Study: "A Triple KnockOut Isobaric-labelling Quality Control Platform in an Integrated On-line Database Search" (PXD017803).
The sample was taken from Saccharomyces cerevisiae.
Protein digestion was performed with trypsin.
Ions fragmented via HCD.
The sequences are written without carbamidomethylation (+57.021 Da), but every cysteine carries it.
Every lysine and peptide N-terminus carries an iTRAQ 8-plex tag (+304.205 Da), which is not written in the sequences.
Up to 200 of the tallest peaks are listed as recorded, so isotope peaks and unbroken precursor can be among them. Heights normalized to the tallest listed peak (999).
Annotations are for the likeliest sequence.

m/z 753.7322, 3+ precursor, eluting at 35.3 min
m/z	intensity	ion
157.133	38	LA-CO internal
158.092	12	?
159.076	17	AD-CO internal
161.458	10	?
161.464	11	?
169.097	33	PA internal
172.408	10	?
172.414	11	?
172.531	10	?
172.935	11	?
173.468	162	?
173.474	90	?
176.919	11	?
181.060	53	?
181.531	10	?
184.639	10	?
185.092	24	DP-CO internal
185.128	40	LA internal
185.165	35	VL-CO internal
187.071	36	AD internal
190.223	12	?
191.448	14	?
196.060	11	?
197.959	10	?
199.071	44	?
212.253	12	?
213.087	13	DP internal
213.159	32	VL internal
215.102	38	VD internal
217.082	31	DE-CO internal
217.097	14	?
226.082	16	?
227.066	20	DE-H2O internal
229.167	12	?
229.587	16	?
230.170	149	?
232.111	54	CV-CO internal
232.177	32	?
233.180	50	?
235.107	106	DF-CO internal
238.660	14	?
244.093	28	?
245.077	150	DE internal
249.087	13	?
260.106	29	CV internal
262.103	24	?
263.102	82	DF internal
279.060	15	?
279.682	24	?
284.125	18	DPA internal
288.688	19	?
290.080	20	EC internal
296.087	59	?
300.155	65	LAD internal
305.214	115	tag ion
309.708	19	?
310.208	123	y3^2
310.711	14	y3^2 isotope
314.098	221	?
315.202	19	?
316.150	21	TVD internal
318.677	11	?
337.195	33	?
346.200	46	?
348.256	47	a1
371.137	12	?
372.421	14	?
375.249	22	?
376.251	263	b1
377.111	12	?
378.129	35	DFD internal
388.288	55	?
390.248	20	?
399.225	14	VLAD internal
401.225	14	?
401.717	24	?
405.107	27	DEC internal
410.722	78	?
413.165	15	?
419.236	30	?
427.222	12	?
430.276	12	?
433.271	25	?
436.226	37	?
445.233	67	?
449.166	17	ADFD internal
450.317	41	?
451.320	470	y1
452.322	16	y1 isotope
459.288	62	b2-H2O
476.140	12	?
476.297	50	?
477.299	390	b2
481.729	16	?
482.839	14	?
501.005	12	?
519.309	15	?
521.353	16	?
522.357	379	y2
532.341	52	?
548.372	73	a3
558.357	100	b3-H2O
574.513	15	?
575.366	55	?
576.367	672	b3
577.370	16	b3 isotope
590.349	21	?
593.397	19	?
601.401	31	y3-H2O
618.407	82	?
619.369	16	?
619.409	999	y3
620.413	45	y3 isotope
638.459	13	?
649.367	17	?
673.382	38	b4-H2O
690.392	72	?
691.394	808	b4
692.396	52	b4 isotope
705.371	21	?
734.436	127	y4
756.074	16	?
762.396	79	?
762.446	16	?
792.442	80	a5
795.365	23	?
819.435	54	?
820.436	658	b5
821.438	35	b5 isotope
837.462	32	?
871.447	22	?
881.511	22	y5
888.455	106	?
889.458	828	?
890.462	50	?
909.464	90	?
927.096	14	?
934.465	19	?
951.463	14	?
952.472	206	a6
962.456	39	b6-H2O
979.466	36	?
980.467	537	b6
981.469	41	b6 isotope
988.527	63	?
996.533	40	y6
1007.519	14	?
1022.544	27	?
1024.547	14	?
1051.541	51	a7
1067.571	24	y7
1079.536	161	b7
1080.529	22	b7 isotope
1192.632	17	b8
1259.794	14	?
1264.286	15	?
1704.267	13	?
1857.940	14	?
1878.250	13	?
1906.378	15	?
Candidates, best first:
1. ATVDECVLADFDPAK 99%
Formula: C85[13C]14H159N23[15N]2O32S
Monoisotopic mass: 2258.1714 Da
Explained intensity: 66%
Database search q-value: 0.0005
Species: Saccharomyces cerevisiae
Residues whose order the peaks leave open: none